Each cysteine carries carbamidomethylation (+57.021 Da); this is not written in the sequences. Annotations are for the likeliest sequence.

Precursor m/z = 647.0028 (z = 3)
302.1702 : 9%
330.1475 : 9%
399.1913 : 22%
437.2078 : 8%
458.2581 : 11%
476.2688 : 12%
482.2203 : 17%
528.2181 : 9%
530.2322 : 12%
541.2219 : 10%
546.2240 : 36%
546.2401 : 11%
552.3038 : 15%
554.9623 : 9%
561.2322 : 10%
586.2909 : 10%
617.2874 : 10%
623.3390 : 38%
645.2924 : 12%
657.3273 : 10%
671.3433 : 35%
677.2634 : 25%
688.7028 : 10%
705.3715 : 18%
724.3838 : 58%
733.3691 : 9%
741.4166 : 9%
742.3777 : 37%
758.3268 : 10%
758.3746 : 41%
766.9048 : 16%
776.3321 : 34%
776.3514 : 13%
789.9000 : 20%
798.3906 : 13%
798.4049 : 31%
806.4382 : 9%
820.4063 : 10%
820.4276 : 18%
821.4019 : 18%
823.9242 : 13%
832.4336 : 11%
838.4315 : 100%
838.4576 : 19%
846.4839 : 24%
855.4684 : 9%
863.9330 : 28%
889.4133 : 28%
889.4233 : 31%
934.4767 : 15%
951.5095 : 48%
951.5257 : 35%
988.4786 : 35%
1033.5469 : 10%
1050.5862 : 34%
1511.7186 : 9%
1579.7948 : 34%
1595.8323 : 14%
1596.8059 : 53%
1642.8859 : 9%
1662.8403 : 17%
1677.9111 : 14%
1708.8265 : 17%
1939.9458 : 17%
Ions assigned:
  476.27 y4
  623.34 y5
  724.38 y6
  838.43 y7
  951.51 y8
  1050.59 y9
  798.40 y14 2+
  863.93 y15 2+
  671.34 b6
  742.38 b7
  889.41 b8
  988.48 b9
  458.26 y4-H2O
  820.43 y7-H2O
  821.40 y7-NH3
  934.48 y8-NH3
  1033.55 y9-NH3
  789.90 y14-NH3 2+
  1662.84 y15-CH4SO
  1708.83 y15-H2O
  330.15 internal-MPT
  546.22 internal-PTEAM(ox)
  645.29 internal-PTEAM(ox)V
Best candidate: VIMPTEAM(ox)VLNTFESIK
Estimated confidence: 0.95
PTMs: oxidation on M8; Chemical formula: C86H143N19O27S2; Explained intensity: 50%; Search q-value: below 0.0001; Protein: Insulinase family protein (D1632_06190, A0A3M7L9I9); Measured neutral mass: 1937.987 Da; Order not shown by the fragments: V1-I2, P4-E6, E14-K17

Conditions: Species sampled: Chryseobacterium nematophagum. The study asks how Rhs toxin complexes (RtnA, RtnB, RtnC) of Chryseobacterium nematophagum are secreted and whether secretion depends on the type IX secretion system. Culture supernatant proteins (secretomes) from wild type and a T9SS mutant were compared by label-free proteomics, three replicates each. Conditions of this sample: material: culture supernatant (secreted proteins); time: overnight culture; extract: TCA precipitation. Enzyme used for proteolysis: trypsin. Instrument used: timsTOF HT.